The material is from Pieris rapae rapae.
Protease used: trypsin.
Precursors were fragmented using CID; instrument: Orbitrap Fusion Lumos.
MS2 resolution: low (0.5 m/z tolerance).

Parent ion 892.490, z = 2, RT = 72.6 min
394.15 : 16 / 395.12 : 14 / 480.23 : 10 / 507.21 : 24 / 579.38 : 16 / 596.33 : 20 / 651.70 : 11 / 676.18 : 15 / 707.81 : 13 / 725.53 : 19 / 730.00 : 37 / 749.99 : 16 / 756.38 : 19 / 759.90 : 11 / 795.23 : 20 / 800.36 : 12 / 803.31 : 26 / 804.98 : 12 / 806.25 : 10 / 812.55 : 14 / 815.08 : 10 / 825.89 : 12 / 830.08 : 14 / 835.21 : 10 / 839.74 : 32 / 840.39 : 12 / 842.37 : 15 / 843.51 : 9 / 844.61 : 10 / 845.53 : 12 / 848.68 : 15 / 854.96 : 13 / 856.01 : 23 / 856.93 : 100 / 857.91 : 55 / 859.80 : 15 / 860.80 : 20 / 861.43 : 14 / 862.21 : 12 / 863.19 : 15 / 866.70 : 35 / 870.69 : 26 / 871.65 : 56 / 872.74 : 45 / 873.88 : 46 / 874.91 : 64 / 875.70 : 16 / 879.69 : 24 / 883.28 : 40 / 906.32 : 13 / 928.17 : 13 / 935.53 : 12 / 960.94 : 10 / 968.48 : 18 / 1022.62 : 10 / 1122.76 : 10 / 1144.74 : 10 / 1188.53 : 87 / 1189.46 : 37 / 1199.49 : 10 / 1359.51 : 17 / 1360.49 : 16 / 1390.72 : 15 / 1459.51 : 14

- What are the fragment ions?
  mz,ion
394.15,y3 +C(cam)SK
507.21,y4 +I
906.32,y8
1188.53,y11 +PAN
1359.51,y13 +GN
730.00,y14^2+ +V
596.33,b6
1390.72,b14
579.38,b6-NH3
861.43,b9-NH3
883.28,parent-H2O^2+
1189.46,y11 isotope
1360.49,y13 isotope

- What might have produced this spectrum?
  ILVVGNPANTNALIC(cam)SK
Probability correct: 0.99

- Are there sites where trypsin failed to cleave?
  None.

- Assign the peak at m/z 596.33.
  Ion b6 is the peak at m/z 596.33: the first 6 residues (ILVVGN), charge 1+.

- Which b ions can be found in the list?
  b6 and b14.